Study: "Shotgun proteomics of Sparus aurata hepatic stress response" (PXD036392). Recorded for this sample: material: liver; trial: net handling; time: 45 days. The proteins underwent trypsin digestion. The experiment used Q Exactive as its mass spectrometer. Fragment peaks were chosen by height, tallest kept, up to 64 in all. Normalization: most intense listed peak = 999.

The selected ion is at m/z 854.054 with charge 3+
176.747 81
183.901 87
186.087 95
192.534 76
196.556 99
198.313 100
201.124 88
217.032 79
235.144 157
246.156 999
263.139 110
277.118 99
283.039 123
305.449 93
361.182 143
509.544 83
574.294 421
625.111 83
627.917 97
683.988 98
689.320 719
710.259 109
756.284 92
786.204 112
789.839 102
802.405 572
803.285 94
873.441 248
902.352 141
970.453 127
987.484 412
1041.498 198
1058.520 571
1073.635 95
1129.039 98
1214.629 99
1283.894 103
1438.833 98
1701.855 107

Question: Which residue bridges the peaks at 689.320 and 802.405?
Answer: Taking the difference yields 113.085, in agreement with leucine or isoleucine (L/I), residue mass 113.084.

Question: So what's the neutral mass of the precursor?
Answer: The expression (m/z − 1.00728) × 3 evaluates to 2559.140 Da.

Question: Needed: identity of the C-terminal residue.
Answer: Arginine, symbol R.

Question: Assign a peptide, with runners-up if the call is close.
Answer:
1) VYDDDFFESLDGVANALDNVDAR 0.99

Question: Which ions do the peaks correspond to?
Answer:
246.156	y_2
689.320	y_6
802.405	y_7
1058.520	y_10
574.294	y_5
987.484	y_9
873.441	y_8
1041.498	y_10-NH3
235.144	a_2
361.182	y_3
902.352	b_7
970.453	y_9-NH3
263.139	b_2
277.118	FE internal
186.087	AN internal
201.124	SL internal

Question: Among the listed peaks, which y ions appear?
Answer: y2, y3, y5, y6, y7, y8, y9 and y10.

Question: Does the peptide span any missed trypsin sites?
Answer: Zero missed sites.

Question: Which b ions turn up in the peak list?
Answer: b2 and b7.